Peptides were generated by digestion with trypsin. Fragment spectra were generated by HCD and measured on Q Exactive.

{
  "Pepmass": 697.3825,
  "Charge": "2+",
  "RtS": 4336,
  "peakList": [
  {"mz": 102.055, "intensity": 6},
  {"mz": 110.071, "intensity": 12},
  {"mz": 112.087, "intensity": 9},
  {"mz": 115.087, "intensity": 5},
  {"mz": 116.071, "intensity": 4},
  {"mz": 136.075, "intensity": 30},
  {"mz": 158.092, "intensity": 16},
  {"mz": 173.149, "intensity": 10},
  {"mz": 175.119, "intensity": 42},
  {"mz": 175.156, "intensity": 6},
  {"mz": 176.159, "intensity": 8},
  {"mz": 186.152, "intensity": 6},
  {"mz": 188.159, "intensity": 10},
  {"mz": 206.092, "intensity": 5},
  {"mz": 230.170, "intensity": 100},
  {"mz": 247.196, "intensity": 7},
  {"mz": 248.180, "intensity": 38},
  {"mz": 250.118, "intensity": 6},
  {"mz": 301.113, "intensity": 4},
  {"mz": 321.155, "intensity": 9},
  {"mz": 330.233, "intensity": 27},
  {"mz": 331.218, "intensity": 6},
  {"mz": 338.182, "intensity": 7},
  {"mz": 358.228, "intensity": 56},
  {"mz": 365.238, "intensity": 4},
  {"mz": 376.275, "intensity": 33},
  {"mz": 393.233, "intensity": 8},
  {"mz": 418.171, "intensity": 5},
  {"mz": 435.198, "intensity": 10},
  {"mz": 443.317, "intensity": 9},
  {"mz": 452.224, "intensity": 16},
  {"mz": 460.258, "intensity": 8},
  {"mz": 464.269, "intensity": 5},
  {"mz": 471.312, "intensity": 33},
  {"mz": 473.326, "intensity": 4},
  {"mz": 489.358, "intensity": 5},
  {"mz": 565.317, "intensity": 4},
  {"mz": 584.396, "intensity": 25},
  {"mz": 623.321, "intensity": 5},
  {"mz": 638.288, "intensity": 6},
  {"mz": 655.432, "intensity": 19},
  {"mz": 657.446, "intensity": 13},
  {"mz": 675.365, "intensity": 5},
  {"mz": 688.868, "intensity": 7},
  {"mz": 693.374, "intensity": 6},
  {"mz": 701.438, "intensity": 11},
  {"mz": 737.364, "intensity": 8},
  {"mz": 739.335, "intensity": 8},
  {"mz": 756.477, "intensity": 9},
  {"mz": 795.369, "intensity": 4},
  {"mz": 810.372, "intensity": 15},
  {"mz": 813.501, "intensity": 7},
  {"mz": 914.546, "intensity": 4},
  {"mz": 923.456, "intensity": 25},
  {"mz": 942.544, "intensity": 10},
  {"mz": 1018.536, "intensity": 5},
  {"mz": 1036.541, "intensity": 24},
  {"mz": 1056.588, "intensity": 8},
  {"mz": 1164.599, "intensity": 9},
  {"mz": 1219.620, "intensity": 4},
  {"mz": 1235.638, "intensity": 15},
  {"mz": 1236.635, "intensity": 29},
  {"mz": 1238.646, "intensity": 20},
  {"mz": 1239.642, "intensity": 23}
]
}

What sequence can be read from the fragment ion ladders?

Precursor at m/z 697.3825 and 2+, hence neutral mass 1392.750 Da.

y series | from C-terminus | start H2O + H+ (19.018):
y1 175.119: +156.101 = R
y2 338.182: +163.063 = Y
y3 452.224: +114.042 = N
y? 638.288: +186.064 = a gap, perhaps W, or A + D, or E + G
y? 739.335: +101.047 = T
y? 810.372: +71.037 = A
y? 923.456: +113.084 = L/I
y? 1036.541: +113.085 = L/I
The last y ion falls 357.22 short of MH+, which corresponds to Q with the terminal +229.16

The b series is read from the N-terminus and starts from a proton (1.007):
b1 358.228: +357.221 = Q with the terminal +229.16
b2 471.312: +113.084 = L/I
b3 584.396: +113.084 = L/I
b4 655.432: +71.036 = A
b5 756.477: +101.045 = T
b6 813.501: +57.024 = G
b7 942.544: +129.043 = E
b8 1056.588: +114.044 = N
Whole peptide (MH+, less water) minus the last b ion: 319.16 = a gap, perhaps R + Y

(tmt)-QILATGENYR, calculated mass 1392.756 Da, is the peptide that was matched. The mass differences alone cannot distinguish L from I.

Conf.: 0.99
Fragment assignments: 102.06 [Imm-E] | 112.09 [Imm-R-17] | 136.08 [Imm-Y] | 158.09 [y1-17] | 175.12 [y1] | 230.17 [tag ion] | 301.11 [int GEN] | 321.16 [y2-17] | 330.23 [a1] | 338.18 [y2] | 358.23 [b1] | 435.20 [y3-17] | 443.32 [a2] | 452.22 [y3] | 471.31 [b2] | 584.40 [b3] | 638.29 [y5] | 655.43 [b4] | 688.87 [prec-17^2] | 739.34 [y6] | 756.48 [b5] | 810.37 [y7] | 813.50 [b6] | 914.55 [a7] | 923.46 [y8] | 942.54 [b7] | 1018.54 [y9-18] | 1036.54 [y9] | 1056.59 [b8]